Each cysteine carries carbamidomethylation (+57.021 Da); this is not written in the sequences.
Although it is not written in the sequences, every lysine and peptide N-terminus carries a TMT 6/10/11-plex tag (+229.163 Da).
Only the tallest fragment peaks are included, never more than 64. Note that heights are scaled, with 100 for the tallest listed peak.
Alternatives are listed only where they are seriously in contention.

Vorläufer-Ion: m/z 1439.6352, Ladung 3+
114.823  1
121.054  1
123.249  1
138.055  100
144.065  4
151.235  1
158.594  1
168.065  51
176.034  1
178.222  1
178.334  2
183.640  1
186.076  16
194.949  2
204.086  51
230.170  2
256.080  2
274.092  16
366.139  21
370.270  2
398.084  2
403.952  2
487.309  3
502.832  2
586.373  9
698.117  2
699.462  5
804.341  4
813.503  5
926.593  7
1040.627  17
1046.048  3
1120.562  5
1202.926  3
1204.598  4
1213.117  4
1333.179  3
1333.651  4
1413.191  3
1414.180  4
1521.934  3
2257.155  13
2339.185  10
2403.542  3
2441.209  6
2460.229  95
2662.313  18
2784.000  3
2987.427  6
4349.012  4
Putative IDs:
* VASVININPNTTHSTGSCR plus an N-glycan near 2060 Da; its composition is open (90%)
Neutral mass: 4315.884 Da
Annotated peaks:
138.055	HexNAc fragment oxonium
2460.229	Y1
204.086	HexNAc oxonium
168.065	HexNAc-2H2O oxonium
366.139	HexHexNAc oxonium
1040.627	b8
274.092	NeuAc-H2O oxonium
186.076	HexNAc-H2O oxonium
2257.155	Y0
586.373	b4
926.593	b7
2987.427	Y4
699.462	b5
813.503	b6
144.065	HexNAc fragment oxonium
804.341	y7
1413.191	Y3^2+
487.309	b3
230.170	intact tag

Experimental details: Taxon: Homo sapiens. Sample details: strain: hiPSC-derived retinal pigment epithelium (from IMR-90 fibroblast iPSCs); material: cells. Digestion enzyme: trypsin. Spectra were acquired on Q Exactive. Processing: isotope clusters collapsed and converted to charge 1; other peaks left as measured.